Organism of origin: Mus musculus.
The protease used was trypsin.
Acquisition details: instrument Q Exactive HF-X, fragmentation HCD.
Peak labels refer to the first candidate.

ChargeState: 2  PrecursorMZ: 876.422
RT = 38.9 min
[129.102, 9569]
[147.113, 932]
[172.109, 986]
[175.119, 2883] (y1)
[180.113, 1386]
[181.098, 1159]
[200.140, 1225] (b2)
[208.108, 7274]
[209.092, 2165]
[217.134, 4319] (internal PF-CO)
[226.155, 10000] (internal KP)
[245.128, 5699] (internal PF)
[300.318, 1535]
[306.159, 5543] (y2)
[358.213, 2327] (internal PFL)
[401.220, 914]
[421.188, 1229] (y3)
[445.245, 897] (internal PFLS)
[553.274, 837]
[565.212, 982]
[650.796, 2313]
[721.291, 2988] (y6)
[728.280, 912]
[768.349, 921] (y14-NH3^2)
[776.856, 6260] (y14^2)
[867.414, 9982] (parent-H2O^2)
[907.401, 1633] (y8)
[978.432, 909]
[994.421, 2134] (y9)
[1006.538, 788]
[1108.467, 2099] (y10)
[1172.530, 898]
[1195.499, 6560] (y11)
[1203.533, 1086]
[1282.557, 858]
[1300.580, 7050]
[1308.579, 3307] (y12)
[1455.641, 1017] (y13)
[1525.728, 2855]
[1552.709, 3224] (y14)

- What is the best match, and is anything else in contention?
  AKPFLSNSSVGQDDMR
ID confidence: very strong, 99%
Other candidates: nothing close

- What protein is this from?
  SH3 and PX domain-containing protein 2B (Sh3pxd2b, A2AAY5), residues 803 to 818.